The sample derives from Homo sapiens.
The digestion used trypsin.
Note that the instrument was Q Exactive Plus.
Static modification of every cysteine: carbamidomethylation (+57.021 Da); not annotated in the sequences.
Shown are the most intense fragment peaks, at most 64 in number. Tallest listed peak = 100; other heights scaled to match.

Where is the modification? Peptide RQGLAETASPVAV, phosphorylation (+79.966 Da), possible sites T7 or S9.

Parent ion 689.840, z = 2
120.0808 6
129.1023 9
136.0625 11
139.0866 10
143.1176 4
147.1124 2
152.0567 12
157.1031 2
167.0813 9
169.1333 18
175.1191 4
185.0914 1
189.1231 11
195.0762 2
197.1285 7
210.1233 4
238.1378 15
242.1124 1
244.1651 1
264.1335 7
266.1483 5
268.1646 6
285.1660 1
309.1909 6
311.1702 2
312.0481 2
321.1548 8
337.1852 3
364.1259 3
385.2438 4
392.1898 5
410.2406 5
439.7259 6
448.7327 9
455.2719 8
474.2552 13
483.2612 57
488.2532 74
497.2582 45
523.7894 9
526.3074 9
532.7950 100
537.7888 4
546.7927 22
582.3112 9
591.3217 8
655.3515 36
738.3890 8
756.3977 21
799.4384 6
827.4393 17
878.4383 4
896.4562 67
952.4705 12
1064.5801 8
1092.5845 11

b7 at 756.3977 and b8 at 827.4393 can be explained by S9 but not by T7. The site is S9, and the peptide is written RQGLAETAS(+79.97)PVAV.

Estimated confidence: 0.99
Fragment annotation:
y2 189.1231
internal-PVA 268.1646
b2 285.1660
internal-S(+79.97)PV 364.1259
y4 385.2438
b9-H3PO4++ 448.7327
b4 455.2719
b10-H3PO4++ 497.2582
b5 526.3074
b11-H3PO4++ 546.7927
b12-H3PO4++ 582.3112
b6 655.3515
b7-H2O 738.3890
b7 756.3977
a8 799.4384
b8 827.4393
b9-H3PO4 896.4562
b11-H3PO4 1092.5845